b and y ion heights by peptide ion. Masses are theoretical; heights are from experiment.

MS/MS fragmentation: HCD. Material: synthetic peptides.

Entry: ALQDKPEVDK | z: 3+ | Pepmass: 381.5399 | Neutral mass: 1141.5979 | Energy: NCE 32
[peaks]
147.113:505 <y1>
185.128:205 <b2>
262.140:562 <y2>
294.155:65 <y5^2+>
313.187:10 <b3>
358.203:88 <y6^2+>
361.208:347 <y3>
415.716:72 <y7^2+>
479.746:54 <y8^2+>
490.251:132 <y4>
536.288:28 <y9^2+>
587.304:999 <y5>
715.398:148 <y6>
830.425:124 <y7>

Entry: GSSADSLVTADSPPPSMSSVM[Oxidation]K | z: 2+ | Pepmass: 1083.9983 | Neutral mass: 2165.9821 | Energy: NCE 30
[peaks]
294.148:75 <y2>
418.157:77 <b5>
480.249:64 <y4>
567.281:154 <y5>
618.273:211 <b7>
717.341:81 <b8>
818.389:141 <b9>
882.406:135 <y8>
979.459:358 <y9>
1076.511:999 <y10>
1163.543:229 <y11>
1278.570:187 <y12>
1285.591:73 <b14>
1349.608:196 <y13>
1450.655:308 <y14>

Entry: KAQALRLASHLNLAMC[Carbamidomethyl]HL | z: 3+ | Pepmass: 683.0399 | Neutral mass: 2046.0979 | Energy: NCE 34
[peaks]
110.071:999 <immonium H>
132.102:143 <y1>
200.139:87 <b2>
269.161:421 <y2>
328.198:23 <b3>
429.191:139 <y3>
538.820:188 <b10^2+>
560.232:44 <y4>
631.269:98 <y5>
652.383:207 <b12^2+>
708.925:99 <b13^2+>
744.444:136 <b14^2+>
809.964:33 <b15^2+>
852.541:28 <b8>
858.396:86 <y7>
939.573:27 <b9>
971.480:29 <y8>
1076.632:33 <b10>

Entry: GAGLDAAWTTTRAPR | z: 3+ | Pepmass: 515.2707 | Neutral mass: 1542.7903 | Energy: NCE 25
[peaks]
129.066:59 <b2>
175.119:2 <y1>
186.087:58 <b3>
299.171:44 <b4>
300.682:1 <y5^2+>
343.209:2 <y3>
351.206:5 <y6^2+>
401.730:24 <y7^2+>
414.198:18 <b5>
485.235:9 <b6>
494.770:101 <y8^2+>
530.288:154 <y9^2+>
556.273:6 <b7>
565.807:257 <y10^2+>
600.358:2 <y5>
601.302:3 <b12^2+>
623.320:999 <y11^2+>
679.862:98 <y12^2+>
708.373:616 <y13^2+>
742.352:2 <b8>
743.892:2 <y14^2+>

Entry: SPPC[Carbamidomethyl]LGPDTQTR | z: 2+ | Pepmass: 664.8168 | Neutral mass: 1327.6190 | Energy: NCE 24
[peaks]
175.119:24 <y1>
185.092:370 <b2>
276.167:19 <y2>
282.145:46 <b3>
442.175:108 <b4>
505.273:92 <y4>
524.248:12 <y9^2+>
555.260:309 <b5>
572.774:999 <y10^2+>
612.281:196 <b6>
621.301:718 <y11^2+>
717.353:262 <y6>
774.374:611 <y7>
824.361:38 <b8>
887.458:188 <y8>
1047.489:117 <y9>
1144.542:895 <y10>
1154.515:8 <b11>

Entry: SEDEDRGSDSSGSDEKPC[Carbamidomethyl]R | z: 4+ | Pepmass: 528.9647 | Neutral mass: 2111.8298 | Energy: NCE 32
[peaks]
217.082:144 <b2>
280.652:26 <y4^2+>
332.109:22 <b3>
335.150:9 <y2>
345.174:63 <y5^2+>
402.687:19 <y6^2+>
432.202:184 <y3>
446.203:13 <y7^2+>
474.714:57 <y8^2+>
513.227:31 <y14^3+>
518.230:53 <y9^2+>
551.569:66 <y15^3+>
560.297:18 <y4>
561.746:57 <y10^2+>
594.583:147 <y16^3+>
619.259:31 <y11^2+>
632.926:999 <y17^3+>
675.940:112 <y18^3+>
689.340:18 <y5>
691.286:20 <y13^2+>
804.367:12 <y6>
948.420:10 <y8>

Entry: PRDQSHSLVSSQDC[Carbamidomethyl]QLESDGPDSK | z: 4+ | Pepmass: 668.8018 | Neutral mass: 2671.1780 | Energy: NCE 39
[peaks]
147.113:444 <y1>
234.145:548 <y2>
361.172:301 <b6^2+>
404.688:901 <b7^2+>
446.225:323 <y4>
461.230:771 <b8^2+>
497.247:476 <b4>
503.246:999 <y5>
510.765:669 <b9^2+>
554.281:467 <b10^2+>
584.279:142 <b5>
597.797:196 <b11^2+>
618.264:297 <y11^2+>
618.273:297 <y6>
661.826:171 <b12^2+>
705.305:510 <y7>
719.339:534 <b13^2+>
721.338:231 <b6>
808.370:140 <b7>
834.348:455 <y8>
921.454:269 <b8>
947.432:212 <y9>
1020.522:357 <b9>

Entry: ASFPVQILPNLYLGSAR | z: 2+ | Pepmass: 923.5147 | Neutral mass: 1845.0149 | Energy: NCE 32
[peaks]
159.076:8 <b2>
175.119:34 <y1>
246.156:14 <y2>
306.145:23 <b3>
333.188:12 <y3>
390.210:69 <y4>
403.198:52 <b4>
447.246:2 <y8^2+>
495.772:31 <y9^2+>
502.266:25 <b5>
503.294:55 <y5>
630.325:24 <b6>
666.357:61 <y6>
672.885:5 <y12^2+>
722.420:1 <y13^2+>
743.409:25 <b7>
770.946:18 <y14^2+>
779.441:22 <y7>
844.480:18 <y15^2+>
856.493:7 <b8>
893.484:31 <y8>
990.537:999 <y9>
1103.621:424 <y10>
1216.705:223 <y11>
1344.763:150 <y12>
1443.832:51 <y13>
1540.885:59 <y14>

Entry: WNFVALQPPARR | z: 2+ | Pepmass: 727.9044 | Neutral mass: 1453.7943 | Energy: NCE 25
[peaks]
175.119:999 <y1>
301.130:460 <b2>
448.198:388 <b3>
454.775:117 <y8^2+>
504.309:95 <y9^2+>
547.266:131 <b4>
577.843:340 <y10^2+>
596.363:875 <y5>
618.303:200 <b5>
634.865:81 <y11^2+>
724.421:206 <y6>
731.388:156 <b6>
837.505:177 <y7>
859.446:235 <b7>
908.542:250 <y8>
1007.611:81 <y9>
1280.690:417 <b11>

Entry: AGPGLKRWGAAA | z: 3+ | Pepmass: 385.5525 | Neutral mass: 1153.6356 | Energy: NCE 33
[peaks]
129.066:524 <b2>
161.092:410 <y2>
226.119:51 <b3>
232.129:13 <y3>
283.140:80 <b4>
340.714:33 <b7^2+>
380.217:48 <y7^2+>
433.753:999 <b8^2+>
436.759:46 <y8^2+>
462.264:375 <b9^2+>
465.269:222 <y9^2+>
497.783:298 <b10^2+>
513.796:424 <y10^2+>
533.301:61 <b11^2+>
542.307:396 <y11^2+>
631.331:172 <y6>
680.420:27 <b7>
759.426:330 <y7>
866.500:105 <b8>
872.510:135 <y8>
923.521:53 <b9>
929.532:452 <y9>
994.558:47 <b10>

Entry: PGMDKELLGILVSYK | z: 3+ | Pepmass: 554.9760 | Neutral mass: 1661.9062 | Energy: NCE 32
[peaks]
147.113:450 <y1>
155.081:201 <b2>
199.108:70 <y3^2+>
310.176:181 <y2>
329.647:122 <b6^2+>
386.189:328 <b7^2+>
397.208:373 <y3>
401.149:98 <b4>
442.731:194 <b8^2+>
471.242:59 <b9^2+>
496.277:410 <y4>
527.784:141 <b10^2+>
529.244:61 <b5>
584.326:66 <b11^2+>
609.361:556 <y5>
689.403:72 <y12^2+>
722.445:146 <y6>
754.923:81 <y13^2+>
771.371:256 <b7>
779.466:999 <y7>
783.434:427 <y14^2+>
884.455:79 <b8>
892.550:245 <y8>
941.476:147 <b9>
1054.560:88 <b10>

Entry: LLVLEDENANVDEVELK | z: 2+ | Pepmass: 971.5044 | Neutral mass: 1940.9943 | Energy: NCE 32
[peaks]
147.113:391 <y1>
227.175:999 <b2>
260.197:271 <y2>
326.244:485 <b3>
389.239:183 <y3>
488.308:204 <y4>
617.350:170 <y5>
732.377:256 <y6>
945.489:256 <y8>
1130.569:154 <y10>
1259.611:183 <y11>
1374.638:246 <y12>
1503.681:209 <y13>
1616.765:190 <y14>